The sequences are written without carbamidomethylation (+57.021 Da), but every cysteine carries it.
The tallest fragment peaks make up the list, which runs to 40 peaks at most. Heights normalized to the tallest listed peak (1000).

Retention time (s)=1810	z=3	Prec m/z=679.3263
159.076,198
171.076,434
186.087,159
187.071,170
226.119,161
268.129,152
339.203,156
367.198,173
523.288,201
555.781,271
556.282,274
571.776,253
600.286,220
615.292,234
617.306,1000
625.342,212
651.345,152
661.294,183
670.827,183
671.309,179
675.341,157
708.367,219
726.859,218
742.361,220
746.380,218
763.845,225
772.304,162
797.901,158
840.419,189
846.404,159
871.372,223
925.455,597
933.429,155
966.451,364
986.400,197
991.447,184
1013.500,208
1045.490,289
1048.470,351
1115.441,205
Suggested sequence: GEP[Oxidation]GPVGVQGP[Oxidation]P[Oxidation]GP[Oxidation]AGEEGKR - possible
Peak assignments: 617.31 -> y19³⁺, 925.46 -> y19²⁺, 571.78 -> y11²⁺, 742.36 -> y15²⁺, 600.29 -> y12²⁺, 746.38 -> y7, 523.29 -> int. P[Oxidation]GPVGV, 159.08 -> a2, 840.42 -> y17²⁺, 367.20 -> int. P[Oxidation]GPV, 187.07 -> b2, 675.34 -> y6, 268.13 -> int. P[Oxidation]GP

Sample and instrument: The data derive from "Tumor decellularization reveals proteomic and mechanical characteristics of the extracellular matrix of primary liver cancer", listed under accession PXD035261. Taxonomy: Homo sapiens. The study characterizes the extracellular matrix of primary liver cancers (hepatocellular carcinoma and cholangiocarcinoma) by decellularizing tumor and adjacent liver tissue and profiling the matrix proteome, alongside mechanical testing. Tumor and adjacent non-tumor matrix scaffolds from patients were analyzed by label-free proteomics, some with repeat injections. The protein sample was treated with trypsin for digestion. Instrument: Orbitrap Fusion Lumos; fragmentation: HCD.